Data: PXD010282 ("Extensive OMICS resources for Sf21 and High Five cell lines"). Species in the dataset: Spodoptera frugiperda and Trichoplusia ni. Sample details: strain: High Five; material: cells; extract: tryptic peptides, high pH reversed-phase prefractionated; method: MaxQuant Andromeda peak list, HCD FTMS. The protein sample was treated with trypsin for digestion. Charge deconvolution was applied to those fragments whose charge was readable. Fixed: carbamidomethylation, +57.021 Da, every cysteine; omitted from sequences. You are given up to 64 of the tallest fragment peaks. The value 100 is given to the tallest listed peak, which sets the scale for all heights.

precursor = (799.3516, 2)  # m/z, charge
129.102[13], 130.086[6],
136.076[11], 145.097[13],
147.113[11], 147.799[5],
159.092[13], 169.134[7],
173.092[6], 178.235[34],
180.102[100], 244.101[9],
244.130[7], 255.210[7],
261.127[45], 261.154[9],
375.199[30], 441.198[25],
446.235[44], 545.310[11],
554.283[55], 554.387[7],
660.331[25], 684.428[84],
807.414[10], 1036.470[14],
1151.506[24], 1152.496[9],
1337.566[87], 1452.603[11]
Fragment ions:
147.113,y1
261.154,y2
375.199,y3
446.235,y4
545.310,y5
660.331,y6
807.414,y7
1036.470,y9
1151.506,y10
261.127,b2
1337.566,b11
129.102,y1-H2O
130.086,y1-NH3
244.130,y2-NH3
159.092,immonium W
Proposed sequence: IM[+15.9949]WDNDFDVANNK
Confidence in the match: 0.99
Mass error: +0.5 ppm
Explained intensity: 48%
Cleavages seen: 10 of 12
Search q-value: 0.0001
From protein: Elongator complex protein 1 (LOC113503364, A0A7E5WLQ1)
Location: 340-352
Neutral mass: 1596.689 Da
Residues whose order the peaks leave open: I1-M2, N5-D6